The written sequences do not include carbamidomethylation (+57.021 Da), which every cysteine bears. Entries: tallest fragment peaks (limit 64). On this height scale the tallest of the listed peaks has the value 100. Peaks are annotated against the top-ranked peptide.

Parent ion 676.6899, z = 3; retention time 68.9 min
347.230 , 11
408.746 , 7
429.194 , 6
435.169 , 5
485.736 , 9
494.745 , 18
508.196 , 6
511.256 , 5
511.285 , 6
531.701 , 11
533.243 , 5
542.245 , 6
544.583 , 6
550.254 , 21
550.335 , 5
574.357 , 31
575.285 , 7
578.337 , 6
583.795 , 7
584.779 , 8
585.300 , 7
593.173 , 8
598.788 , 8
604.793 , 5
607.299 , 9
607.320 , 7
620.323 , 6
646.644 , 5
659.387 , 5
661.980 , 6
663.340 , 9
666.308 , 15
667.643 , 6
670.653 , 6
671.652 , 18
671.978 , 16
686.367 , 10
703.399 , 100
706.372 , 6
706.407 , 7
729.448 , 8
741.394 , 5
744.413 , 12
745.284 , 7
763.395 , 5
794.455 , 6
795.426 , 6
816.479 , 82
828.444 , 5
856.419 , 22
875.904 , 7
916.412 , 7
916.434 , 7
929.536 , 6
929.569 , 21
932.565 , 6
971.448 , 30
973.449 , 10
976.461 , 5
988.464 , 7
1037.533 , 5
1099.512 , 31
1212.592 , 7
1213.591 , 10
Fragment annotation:
347.230,y3 +TVK
574.357,y5 +QV
703.399,y6 +E
816.479,y7 +L
408.746,y7(2+)
929.569,y8 +L
578.337,b5
741.394,b6 +Y
856.419,b7 +D
971.448,b8 +D
1099.512,b9 +Q
550.254,b9(2+)
1212.592,b10 +L
663.340,b11(2+) +L
686.367,y6-NH3
550.335,a5
1213.591,b10 iso1
Best hit: LIDHVYDDQLLEQVTVK [secure]
Error: -4.8 ppm
Share of listed intensity explained: 53%
Observed mass: 2027.048 Da

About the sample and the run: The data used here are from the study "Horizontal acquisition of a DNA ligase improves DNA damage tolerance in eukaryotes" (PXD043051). Sample origin: Adineta vaga. Sample details: material: whole animal soluble protein extract. For digestion, trypsin was used. The mass spectrometer used for acquisition was timsTOF Pro.